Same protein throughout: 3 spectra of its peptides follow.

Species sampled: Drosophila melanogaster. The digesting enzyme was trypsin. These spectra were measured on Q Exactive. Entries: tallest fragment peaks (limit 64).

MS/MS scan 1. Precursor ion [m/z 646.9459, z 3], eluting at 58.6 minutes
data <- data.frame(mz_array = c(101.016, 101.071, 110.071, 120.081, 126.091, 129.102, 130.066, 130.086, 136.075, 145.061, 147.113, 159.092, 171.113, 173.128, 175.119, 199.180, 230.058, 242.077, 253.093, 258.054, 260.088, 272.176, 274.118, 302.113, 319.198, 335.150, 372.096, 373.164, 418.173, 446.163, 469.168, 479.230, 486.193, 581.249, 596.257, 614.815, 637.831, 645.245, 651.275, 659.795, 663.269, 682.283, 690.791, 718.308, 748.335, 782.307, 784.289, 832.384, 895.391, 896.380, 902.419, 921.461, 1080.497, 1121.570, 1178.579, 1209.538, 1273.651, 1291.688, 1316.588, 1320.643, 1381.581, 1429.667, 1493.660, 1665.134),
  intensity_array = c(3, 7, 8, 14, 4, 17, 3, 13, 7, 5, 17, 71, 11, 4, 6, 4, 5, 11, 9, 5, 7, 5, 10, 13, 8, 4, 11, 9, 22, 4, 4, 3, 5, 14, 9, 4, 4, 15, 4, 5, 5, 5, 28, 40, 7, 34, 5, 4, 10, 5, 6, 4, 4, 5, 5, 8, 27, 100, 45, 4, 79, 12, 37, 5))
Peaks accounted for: 101.071 imm Q; 110.071 imm H; 136.075 imm Y; 145.061 b2+; 159.092 imm W; 175.119 y1+; 242.077 b3-H2O+; 260.088 b3+; 335.150 y2+; 418.173 a4+; 446.163 b4+; 581.249 y4-CH4SO+; 596.257 y9-NH3++; 645.245 y4+; 682.283 y11-NH3++; 690.791 y11++; 718.308 y5-CH4SO+; 782.307 y5+; 895.391 y6+; 1429.667 y12-CH4SO+; 1493.660 y12+
Match: GSDWLGDQNAIHYM(ox)C(cam)R, high, 99%

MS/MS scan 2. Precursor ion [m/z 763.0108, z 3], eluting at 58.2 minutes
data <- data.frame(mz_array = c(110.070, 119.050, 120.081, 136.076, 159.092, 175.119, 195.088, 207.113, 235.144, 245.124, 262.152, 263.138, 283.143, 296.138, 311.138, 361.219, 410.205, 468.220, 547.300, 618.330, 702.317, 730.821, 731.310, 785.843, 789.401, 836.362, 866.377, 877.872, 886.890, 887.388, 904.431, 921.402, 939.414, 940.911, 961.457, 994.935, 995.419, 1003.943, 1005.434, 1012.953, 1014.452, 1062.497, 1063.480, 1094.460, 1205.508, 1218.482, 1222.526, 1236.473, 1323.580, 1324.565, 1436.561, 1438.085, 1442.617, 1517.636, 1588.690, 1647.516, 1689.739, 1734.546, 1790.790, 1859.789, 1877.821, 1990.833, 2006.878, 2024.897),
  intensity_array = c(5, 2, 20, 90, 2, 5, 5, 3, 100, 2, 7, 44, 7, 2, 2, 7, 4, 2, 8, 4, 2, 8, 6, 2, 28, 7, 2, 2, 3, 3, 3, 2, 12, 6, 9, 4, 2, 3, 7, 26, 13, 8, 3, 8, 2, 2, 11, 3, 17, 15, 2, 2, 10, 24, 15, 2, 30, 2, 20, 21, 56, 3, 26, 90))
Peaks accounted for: 110.070 imm H; 120.081 imm F; 136.076 imm Y; 159.092 imm W; 175.119 y1+; 195.088 int(GH); 235.144 a2+; 245.124 b2-H2O+; 262.152 y2+; 263.138 b2+; 283.143 int(YF-CO); 296.138 int(GHT); 311.138 int(YF); 361.219 y3+; 410.205 b3+; 547.300 y4+; 618.330 y5+; 730.821 y13++; 785.843 y15-H2O++; 789.401 y7+; 836.362 y16-H2O++; 886.890 y17-H2O++; 887.388 y8-NH3+; 904.431 y8+; 939.414 y18++; 961.457 y9+; 1003.943 y19-H2O++; 1012.953 y19++; 1062.497 y10+; 1205.508 y11-NH3+; 1222.526 y11+; 1323.580 y12+; 1442.617 y13-H2O+; 1517.636 y14+; 1588.690 y15+; 1689.739 y16+; 1790.790 y17+; 1859.789 y18-H2O+; 1877.821 y18+; 2006.878 y19-H2O+; 2024.897 y19+
Match: VYFSTTAGHTC(cam)TGDGNAWVSR, high, 99%

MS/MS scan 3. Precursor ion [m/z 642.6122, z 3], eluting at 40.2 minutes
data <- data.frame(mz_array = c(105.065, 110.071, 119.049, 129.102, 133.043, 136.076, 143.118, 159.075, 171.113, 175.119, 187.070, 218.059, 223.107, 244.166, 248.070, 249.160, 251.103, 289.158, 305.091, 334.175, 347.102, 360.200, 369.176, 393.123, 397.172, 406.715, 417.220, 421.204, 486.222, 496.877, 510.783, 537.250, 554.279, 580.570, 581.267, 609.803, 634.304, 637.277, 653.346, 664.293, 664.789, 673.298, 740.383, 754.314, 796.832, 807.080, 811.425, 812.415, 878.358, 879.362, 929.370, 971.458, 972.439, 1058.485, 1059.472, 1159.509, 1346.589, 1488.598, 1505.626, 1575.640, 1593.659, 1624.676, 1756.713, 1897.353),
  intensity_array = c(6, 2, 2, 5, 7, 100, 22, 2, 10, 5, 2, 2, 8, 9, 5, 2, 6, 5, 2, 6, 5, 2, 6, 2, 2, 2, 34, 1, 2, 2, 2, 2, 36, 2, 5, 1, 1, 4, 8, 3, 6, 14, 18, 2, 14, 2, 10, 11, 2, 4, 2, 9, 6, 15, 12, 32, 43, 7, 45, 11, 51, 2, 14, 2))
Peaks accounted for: 110.071 imm H; 133.043 imm C(cam); 136.076 imm Y; 143.118 a2+; 159.075 int(AS); 171.113 b2+; 175.119 y1+; 187.070 int(GE); 218.059 int(C(cam)G); 223.107 int(YS-CO); 248.070 int(SC(cam)); 251.103 int(YS); 289.158 y2+; 305.091 int(SC(cam)G); 334.175 b3+; 347.102 int(C(cam)GE); 360.200 y3+; 417.220 y4+; 421.204 b4+; 486.222 y9++; 537.250 y5-NH3+; 554.279 y5+; 653.346 y6+; 664.293 y13-H2O++; 664.789 y13-NH3++; 673.298 y13++; 740.383 y7+; 796.832 y15++; 811.425 y8+; 878.358 y16++; 971.458 y9+; 1058.485 y10+; 1159.509 y11+; 1488.598 y14-NH3+; 1505.626 y14+; 1575.640 y15-NH3+
Match: GLYSC(cam)GETSC(cam)ASVHGANR, high, 99%

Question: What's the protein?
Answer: Succinate dehydrogenase [ubiquinone] flavoprotein subunit, mitochondrial (SdhAL, Q8SX97).

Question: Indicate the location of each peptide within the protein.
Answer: GSDWLGDQNAIHYMCR (114-129), VYFSTTAGHTCTGDGNAWVSR (249-269), GLYSCGETSCASVHGANR (422-439).

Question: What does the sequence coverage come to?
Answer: They cover 8% of the protein, 55 of its 651 residues.